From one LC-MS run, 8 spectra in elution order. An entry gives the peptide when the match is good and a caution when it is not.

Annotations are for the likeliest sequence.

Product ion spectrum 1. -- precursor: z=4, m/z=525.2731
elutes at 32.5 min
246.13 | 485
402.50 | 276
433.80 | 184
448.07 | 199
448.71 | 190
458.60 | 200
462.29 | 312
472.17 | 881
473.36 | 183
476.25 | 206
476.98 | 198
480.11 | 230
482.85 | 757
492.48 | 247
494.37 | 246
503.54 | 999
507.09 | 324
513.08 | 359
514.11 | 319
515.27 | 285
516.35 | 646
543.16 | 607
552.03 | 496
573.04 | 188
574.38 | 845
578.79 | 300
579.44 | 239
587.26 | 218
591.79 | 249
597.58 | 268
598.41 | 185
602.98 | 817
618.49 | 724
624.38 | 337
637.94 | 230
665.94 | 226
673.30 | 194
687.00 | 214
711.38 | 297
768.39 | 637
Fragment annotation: none
Best match: no confident match

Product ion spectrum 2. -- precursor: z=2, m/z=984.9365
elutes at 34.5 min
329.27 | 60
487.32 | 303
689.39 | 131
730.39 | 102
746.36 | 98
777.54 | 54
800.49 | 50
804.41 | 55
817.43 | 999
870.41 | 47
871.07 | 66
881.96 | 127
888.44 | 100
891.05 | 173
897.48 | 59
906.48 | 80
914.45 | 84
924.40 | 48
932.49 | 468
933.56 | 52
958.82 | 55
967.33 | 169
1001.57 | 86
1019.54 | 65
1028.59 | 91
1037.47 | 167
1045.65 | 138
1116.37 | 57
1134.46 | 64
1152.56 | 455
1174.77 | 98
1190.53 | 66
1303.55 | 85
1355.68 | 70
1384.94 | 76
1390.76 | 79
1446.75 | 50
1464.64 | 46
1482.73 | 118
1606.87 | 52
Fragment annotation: y4 (487.32) | y6 (730.39) | y13(2+) (746.36) | b8-H2O (777.54) | y7-NH3 (800.49) | y7 (817.43) | y16-H2O(2+) (881.96) | y16(2+) (891.05) | b9-H2O (906.48) | y8-H2O (914.45) | b9 (924.40) | y8 (932.49) | y8 isotope (933.56) | b10-H2O (1019.54) | y9-NH3 (1028.59) | b10 (1037.47) | y9 (1045.65) | b11-H2O (1134.46) | b11 (1152.56) | y10 (1174.77) | y11 (1303.55) | y12 (1390.76) | b14-H2O (1464.64) | b14 (1482.73) | y14 (1606.87)
Best match: STSSDTSEELN[+0.9840]SQDSPRK
Confidence: 0.99
Alternative assignments: -
Molecular formula: C76H125N23O38
Cleavages seen: 11 of 17

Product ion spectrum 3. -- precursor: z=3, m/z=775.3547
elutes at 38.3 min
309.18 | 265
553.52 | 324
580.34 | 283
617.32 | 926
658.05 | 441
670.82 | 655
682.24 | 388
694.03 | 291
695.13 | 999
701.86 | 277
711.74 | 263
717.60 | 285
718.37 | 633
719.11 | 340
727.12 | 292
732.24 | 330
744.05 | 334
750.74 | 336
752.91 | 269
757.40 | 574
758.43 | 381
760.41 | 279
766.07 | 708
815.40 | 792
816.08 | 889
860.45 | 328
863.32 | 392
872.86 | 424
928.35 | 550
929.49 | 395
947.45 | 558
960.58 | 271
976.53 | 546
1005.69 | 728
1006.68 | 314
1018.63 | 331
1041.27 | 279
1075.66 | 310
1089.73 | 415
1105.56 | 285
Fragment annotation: y5(2+) (309.18) | y10(2+) (553.52) | b5 (580.34) | y5 (617.32) | y18(3+) (670.82) | b6 (695.13) | b20(3+) (717.60) | y20(3+) (718.37) | y6 (732.24) | y15(2+) (815.40) | y7 (860.45) | b8 (863.32) | y16(2+) (872.86) | y8 (947.45) | b9 (976.53) | y18(2+) (1005.69) | y9 (1018.63) | y19(2+) (1041.27) | b20(2+) (1075.66) | y10 (1105.56)
Best match: [+57.0215]-DAAHQDPALQDSASQDPAHHR
Confidence: 0.60
Alternative assignments: D[+57.0215]AAHQDPALQDSASQDPAHHR - 0.05

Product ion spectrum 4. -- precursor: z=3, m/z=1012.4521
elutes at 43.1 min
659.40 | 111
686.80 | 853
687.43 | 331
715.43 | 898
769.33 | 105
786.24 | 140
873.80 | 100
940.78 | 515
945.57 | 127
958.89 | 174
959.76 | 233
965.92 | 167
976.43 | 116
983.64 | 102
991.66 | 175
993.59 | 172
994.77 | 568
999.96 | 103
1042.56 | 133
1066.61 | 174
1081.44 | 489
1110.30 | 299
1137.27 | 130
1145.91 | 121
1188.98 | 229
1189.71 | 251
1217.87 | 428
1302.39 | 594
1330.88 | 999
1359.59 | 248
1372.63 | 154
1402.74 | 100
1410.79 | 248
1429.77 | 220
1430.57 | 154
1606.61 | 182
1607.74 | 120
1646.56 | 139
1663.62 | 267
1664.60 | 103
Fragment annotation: b6 (659.40) | y13(2+) (686.80) | y29(3+) (940.78) | y20(2+) (965.92) | y9-NH3 (976.43) | y9 (993.59) | y21(2+) (994.77) | y23(2+) (1081.44) | y24(2+) (1145.91) | y25(2+) (1188.98) | y27(2+) (1302.39) | y28(2+) (1330.88) | b14-H2O (1359.59) | y13 (1372.63) | y29(2+) (1410.79) | b18 (1663.62) | b18 isotope (1664.60)
Best match: [+57.0215]-ASC[+57.0215]GPESQSSGGSQGSAAPPGKEGPYSEPSK
Confidence: 0.30
Alternative assignments: -

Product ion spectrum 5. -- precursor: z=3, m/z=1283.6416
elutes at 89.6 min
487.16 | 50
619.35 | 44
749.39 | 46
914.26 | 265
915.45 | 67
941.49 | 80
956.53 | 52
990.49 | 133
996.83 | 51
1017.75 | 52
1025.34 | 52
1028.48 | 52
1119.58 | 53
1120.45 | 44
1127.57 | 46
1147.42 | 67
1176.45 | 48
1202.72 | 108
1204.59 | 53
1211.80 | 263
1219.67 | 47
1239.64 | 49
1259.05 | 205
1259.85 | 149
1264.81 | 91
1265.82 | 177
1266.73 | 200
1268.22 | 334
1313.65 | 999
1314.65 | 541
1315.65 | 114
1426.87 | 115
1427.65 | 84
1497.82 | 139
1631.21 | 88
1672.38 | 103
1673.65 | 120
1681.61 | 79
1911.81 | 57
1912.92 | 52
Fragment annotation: y4 (487.16) | y15(2+) (749.39) | y9 or b9-H2O (914.26) | b20(2+) (956.53) | y10 (1028.48) | b24(2+) (1119.58) | y24(2+) (1147.42) | b25(2+) (1176.45) | b26-H2O(2+) (1202.72) | b26(2+) (1211.80) | b27-H2O(2+) (1259.05) | y27-H2O(2+) (1265.82) | b27(2+) (1268.22) | y13 (1313.65) | y13 isotope (1314.65) | y14 (1426.87) | y15 (1497.82) | b35(2+) (1631.21) | b36-H2O(2+) (1672.38) | y35(2+) (1673.65) | b36(2+) (1681.61) | b20 (1911.81) | b20 isotope (1912.92)
Best match: VESGEPPVHPSPSPGTPSATPAASLALPTSNPASATPSQR picked at isotope +1
Confidence: 0.90
Alternative assignments: -
Molecular formula: C165H263N47O59
Cleavages seen: 10 of 39
From protein: Anaphase-promoting complex subunit 2 (TPRN, A0A8C0MAY9)
Taxon: Canis lupus

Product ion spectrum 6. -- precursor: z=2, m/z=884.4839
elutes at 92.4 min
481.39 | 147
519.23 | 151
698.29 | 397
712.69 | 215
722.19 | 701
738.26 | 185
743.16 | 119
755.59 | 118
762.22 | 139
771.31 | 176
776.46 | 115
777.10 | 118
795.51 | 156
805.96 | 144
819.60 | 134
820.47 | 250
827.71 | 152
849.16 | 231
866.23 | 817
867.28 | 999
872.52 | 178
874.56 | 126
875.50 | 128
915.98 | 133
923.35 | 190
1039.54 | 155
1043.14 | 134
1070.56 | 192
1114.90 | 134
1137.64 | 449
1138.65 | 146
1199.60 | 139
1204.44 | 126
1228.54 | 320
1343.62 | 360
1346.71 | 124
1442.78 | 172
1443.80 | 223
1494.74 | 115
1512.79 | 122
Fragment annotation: y5 (698.29) | y11(2+) (722.19) | y12(2+) (771.31) | precursor-H2O(2+) (875.50) | b9 (1070.56) | b10 (1199.60) | y9 (1228.54) | y10 (1343.62) | b11 (1346.71) | y11 (1442.78)
Best match: LLVVDK[+57.0215]ETDEFFKK
Confidence: 0.50
Alternative assignments: LLVVDKETD[+57.0215]EFFKK - 0.10; LLVVDKE[+57.0215]TDEFFKK - 0.10

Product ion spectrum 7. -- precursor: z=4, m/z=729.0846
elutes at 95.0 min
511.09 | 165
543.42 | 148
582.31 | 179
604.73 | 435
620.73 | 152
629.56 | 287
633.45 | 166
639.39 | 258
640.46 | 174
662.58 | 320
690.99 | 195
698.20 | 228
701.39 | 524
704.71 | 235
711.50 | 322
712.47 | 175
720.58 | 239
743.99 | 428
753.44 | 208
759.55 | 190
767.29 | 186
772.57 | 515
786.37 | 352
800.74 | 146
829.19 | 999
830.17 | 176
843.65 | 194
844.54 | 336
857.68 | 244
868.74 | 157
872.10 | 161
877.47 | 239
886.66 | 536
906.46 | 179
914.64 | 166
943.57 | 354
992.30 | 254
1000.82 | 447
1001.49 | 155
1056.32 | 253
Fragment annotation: none
Best match: no reliable match

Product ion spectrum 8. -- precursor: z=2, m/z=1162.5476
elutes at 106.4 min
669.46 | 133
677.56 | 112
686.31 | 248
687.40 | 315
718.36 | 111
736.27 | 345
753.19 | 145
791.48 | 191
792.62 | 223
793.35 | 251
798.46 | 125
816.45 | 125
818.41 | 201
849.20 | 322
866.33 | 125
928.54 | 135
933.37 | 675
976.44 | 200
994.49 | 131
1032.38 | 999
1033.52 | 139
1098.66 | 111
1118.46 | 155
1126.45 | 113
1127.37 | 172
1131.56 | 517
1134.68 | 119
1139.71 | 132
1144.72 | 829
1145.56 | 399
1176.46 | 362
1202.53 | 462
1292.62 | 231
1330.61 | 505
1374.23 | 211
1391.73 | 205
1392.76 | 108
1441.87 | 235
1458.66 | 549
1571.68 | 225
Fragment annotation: y6-NH3 (686.31) | b6-NH3 (736.27) | b6 (753.19) | y7 (818.41) | b7 (866.33) | y8 (933.37) | b8-H2O (976.44) | b8 (994.49) | y9 (1032.38) | y9 isotope (1033.52) | y19(2+) (1098.66) | y10 (1131.56) | y11 (1202.53) | b11 (1292.62) | y12 (1330.61) | b12 (1391.73) | b12 isotope (1392.76) | y13 (1458.66) | y14 (1571.68)
Best match: QFYDQALQQAVVDDE[+57.0215]ANNAK
Confidence: 0.15
Alternative assignments: QFYDQALQQAVVDD[+57.0215]EANNAK - 0.15

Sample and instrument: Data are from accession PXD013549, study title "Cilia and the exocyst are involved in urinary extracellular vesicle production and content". Sample origin: Canis lupus familiaris. The study asks how the exocyst subunit Exoc5, needed for ciliogenesis, affects the number and protein content of extracellular vesicles released by kidney tubule (MDCK) cells. Vesicles from control, Exoc5 knockdown and EXOC5 overexpressing MDCK cells, each in triplicate, were analysed by shotgun proteomics. EVs from conditioned medium isolated by differential ultracentrifugation (143,000 x g); reduced, alkylated, trypsin-digested with deoxycholate, Strata-X cleanup; nano-LC C18 5–50% acetonitrile gradient on Orbitrap Elite. The sample: strain: MDCK; material: extracellular vesicles from conditioned medium; medium: MEM with 5% exosome-depleted FBS; extract: ultracentrifugation pellet, tryptic digest. Protein digestion was performed with trypsin. Acquisition instrument: LTQ Orbitrap Elite. The fragment scans are low resolution (about ±0.5 m/z).